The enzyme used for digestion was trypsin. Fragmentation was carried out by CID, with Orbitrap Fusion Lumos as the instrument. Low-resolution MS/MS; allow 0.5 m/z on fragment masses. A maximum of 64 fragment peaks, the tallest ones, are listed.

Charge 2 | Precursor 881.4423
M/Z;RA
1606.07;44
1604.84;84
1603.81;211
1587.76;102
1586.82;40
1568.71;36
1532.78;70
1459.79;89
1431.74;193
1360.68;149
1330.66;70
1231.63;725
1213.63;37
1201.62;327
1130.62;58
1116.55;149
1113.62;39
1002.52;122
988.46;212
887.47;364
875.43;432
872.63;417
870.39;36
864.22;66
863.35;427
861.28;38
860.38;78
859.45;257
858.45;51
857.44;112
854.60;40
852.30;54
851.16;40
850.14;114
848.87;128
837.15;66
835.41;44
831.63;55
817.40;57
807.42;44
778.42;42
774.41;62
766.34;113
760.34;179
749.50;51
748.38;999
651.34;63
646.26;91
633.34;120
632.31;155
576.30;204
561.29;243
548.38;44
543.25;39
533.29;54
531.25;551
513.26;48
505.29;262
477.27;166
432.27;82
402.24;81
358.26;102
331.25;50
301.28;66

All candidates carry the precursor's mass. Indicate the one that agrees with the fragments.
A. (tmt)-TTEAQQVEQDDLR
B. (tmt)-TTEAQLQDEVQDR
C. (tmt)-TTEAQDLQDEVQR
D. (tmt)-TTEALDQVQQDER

C
Matched b and y ion counts: 13 for A, 13 for B, 22 for C and 12 for D.

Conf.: high
Explained peaks: 402.24 = y3 +VQR | 531.25 = y4 +E | 646.26 = y5 +D | 774.41 = y6 +Q | 887.47 = y7 +L | 1002.52 = y8 +D | 1130.62 = y9 +Q | 1201.62 = y10 +A | 1330.66 = y11 +E | 1431.74 = y12 +T | 331.25 = b1 +(tmt)-T | 432.27 = b2 +T | 561.29 = b3 +E | 632.31 = b4 +A | 760.34 = b5 +Q | 875.43 = b6 +D | 988.46 = b7 +L | 1116.55 = b8 +Q | 1231.63 = b9 +D | 1360.68 = b10 +E | 1459.79 = b11 +V | 1587.76 = b12 +Q | 513.26 = y4-H2O | 870.39 = y7-NH3 | 1113.62 = y9-NH3 | 543.25 = b3-H2O | 857.44 = b6-H2O | 1213.63 = b9-H2O | 533.29 = a3 | 872.63 = precursor-H2O(2+)